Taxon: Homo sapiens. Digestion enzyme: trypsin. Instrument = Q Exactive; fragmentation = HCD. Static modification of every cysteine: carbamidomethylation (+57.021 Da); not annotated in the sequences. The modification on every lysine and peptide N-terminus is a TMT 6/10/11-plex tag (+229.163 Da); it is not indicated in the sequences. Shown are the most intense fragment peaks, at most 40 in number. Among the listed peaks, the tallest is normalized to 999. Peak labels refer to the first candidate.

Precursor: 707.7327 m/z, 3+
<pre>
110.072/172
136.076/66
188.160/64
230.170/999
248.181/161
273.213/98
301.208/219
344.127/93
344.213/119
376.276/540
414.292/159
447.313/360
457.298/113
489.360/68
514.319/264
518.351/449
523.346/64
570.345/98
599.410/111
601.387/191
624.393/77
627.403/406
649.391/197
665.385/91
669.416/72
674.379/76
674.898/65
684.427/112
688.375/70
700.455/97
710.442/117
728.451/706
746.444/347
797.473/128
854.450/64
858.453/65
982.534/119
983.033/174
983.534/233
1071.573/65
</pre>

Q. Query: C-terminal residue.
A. K (lysine).

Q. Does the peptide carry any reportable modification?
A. No modification to report.

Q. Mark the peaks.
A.
- y1, 376.276
- y2, 489.360
- y3, 649.391
- y4, 746.444
- y9^2, 854.450
- b1, 301.208
- b2, 414.292
- b5, 858.453
- b7^2, 688.375
- a1, 273.213
- cleaved tag, 230.170

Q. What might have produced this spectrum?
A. ALWEECKPCLK (99%)